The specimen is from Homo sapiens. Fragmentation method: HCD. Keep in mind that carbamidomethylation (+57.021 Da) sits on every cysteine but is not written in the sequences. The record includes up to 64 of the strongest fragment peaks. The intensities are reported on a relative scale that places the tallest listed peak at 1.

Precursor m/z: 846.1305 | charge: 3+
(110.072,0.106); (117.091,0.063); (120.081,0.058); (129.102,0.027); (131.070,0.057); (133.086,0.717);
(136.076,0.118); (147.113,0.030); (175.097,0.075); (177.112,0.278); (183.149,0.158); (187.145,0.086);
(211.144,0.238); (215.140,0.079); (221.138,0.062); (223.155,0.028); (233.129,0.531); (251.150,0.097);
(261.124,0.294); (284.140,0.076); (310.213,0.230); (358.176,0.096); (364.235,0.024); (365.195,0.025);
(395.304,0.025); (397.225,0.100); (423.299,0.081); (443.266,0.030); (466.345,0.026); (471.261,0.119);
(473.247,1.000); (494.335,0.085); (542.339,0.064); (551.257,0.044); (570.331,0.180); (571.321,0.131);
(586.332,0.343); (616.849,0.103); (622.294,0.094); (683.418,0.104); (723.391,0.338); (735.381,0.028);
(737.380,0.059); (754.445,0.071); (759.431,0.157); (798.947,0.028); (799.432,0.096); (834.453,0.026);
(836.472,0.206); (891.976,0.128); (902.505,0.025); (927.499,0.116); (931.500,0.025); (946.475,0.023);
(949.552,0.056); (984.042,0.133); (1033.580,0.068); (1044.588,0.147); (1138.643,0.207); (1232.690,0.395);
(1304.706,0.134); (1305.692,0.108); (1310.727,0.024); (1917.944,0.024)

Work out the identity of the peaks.
| m/z | ion |
|---|---|
| 473.247 | y5 |
| 233.129 | a2 |
| 1232.690 | y11 |
| 586.332 | y6 |
| 723.391 | y7 |
| 261.124 | b2 |
| 211.144 | internal-PL |
| 310.213 | internal-PLV |
| 1138.643 | y21 2+ |
| 836.472 | y8 |
| 570.331 | b5 |
| 183.149 | internal-PL-CO |
| 759.431 | y21 3+ |
| 1304.706 | b12 |
| 984.042 | y18 2+ |
| 891.976 | y16 2+ |
| 471.261 | b4 |
| 136.076 | immonium Y |
| 927.499 | y17 2+ |
| 110.072 | immonium H |
| 683.418 | b6 |
| 616.849 | y11 2+ |
| 397.225 | internal-IPW |
| 251.150 | internal-LH |
| 358.176 | b3 |
| 494.335 | internal-PLVIA |
| 423.299 | internal-PLVI |
| 284.140 | internal-PW |
| 754.445 | b7 |
| 1033.580 | y19 2+ |
| 542.339 | a5 |
| 949.552 | y9 |
| 443.266 | a4 |
| 223.155 | internal-LH-CO |
| 798.947 | y14 2+ |
| 365.195 | internal-HNI |
| 364.235 | internal-LLH |

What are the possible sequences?
1. PYPLVIAGEHNIPWLLHLPGSGR | confident